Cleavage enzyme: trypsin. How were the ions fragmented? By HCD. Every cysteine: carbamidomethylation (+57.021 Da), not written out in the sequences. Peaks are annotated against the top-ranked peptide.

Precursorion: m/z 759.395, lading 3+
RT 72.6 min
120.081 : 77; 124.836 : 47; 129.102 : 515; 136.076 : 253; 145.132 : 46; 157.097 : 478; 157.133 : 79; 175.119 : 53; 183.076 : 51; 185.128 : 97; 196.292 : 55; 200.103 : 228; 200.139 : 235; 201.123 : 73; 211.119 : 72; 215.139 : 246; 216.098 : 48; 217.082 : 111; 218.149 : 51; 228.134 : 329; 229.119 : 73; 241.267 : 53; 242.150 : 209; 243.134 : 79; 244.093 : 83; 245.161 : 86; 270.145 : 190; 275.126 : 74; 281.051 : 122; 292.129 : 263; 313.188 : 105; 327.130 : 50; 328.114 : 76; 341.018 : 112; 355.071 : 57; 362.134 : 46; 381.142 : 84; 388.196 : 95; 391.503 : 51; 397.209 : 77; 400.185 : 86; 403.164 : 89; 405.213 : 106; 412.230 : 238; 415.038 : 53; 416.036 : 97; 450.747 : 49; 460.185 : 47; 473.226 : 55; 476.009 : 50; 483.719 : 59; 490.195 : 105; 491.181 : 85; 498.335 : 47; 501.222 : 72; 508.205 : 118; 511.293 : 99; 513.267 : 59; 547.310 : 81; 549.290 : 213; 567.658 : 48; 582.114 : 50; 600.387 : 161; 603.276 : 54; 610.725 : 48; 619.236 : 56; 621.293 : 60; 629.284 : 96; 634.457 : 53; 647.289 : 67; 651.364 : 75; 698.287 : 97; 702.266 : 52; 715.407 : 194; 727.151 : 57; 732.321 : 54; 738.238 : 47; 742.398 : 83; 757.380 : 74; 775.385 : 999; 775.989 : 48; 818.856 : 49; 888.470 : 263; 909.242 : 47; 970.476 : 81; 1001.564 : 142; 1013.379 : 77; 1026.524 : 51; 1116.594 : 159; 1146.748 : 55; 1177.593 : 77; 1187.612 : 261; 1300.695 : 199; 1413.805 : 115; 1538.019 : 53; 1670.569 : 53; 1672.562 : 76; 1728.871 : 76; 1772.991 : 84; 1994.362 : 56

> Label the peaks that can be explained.
412.23 = y3+ +HQK, 549.29 = y4+ +H, 775.39 = y6+ +PE, 388.20 = y6++, 888.47 = y7+ +I, 1001.56 = y8+ +I, 1187.61 = y10+ +AD, 1300.70 = y11+ +L, 157.10 = b1+ +[+43.0058]-L, 228.13 = b2+ +A, 757.38 = y6-H2O+, 129.10 = a1+, 200.14 = a2+, 157.13 = LA-CO internal, 185.13 = LA internal, 200.10 = AQ internal, 201.12 = DI-CO internal, 216.10 = QS internal, 217.08 = SE internal, 229.12 = DI internal, 242.15 = QL internal, 275.13 = HH internal, 292.13 = YQ internal, 405.21 = YQL internal, 501.22 = PEHH internal, 508.21 = QSEY internal, 629.28 = PEHHQ internal, 136.08 = imm. Y

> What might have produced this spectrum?
  [+43.0058]-LAQSEYQLLADIIPEHHQK [99%]

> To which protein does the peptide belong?
Exocyst complex component 7 (EXOC7, Q9UPT5), residues 374 to 392.

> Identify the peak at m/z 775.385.
m/z 775.385 = y6+; the last 6 residues (PEHHQK), charge 1+.

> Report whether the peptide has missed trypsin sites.
None were missed.

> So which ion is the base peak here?
The signal at m/z 775.385 corresponds to y6+, namely the last 6 residues (PEHHQK), charge 1+.